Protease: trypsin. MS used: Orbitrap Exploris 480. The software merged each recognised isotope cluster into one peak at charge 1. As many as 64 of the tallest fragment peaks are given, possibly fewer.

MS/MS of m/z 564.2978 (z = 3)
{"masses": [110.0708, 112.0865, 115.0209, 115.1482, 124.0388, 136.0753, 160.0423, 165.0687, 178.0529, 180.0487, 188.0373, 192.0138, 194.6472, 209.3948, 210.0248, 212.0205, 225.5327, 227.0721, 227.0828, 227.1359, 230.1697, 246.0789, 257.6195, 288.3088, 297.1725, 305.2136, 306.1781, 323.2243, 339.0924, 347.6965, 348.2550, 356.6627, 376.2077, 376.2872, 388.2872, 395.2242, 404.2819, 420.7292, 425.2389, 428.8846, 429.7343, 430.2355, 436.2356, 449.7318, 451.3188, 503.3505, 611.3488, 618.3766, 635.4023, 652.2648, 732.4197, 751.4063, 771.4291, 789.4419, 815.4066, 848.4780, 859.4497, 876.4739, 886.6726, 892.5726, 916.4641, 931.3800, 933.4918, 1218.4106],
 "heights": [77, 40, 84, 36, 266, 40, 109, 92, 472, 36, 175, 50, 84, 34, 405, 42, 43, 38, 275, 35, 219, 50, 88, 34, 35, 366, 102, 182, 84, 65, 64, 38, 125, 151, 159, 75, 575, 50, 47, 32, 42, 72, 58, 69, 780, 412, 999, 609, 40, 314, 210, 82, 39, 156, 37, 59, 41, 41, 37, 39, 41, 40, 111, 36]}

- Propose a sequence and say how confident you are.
  #1 (tmtpro)-VVDNGSGM(ox)C(cam)K(tmtpro) | almost certain, 99%

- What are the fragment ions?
  305.2136 = tag ion, 306.1781 = y2^2, 376.2872 = a1, 404.2819 = b1, 451.3188 = y1, 503.3505 = b2, 611.3488 = y2, 618.3766 = b3, 732.4197 = b4, 751.4063 = y4-CH4SO, 771.4291 = b5-H2O, 789.4419 = b5, 815.4066 = y4, 848.4780 = a6, 859.4497 = b6-NH3, 876.4739 = b6, 916.4641 = b7-NH3, 933.4918 = b7

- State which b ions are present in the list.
  b1, b2, b3, b4, b5, b6 and b7.

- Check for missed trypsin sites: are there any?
  No missed cleavages.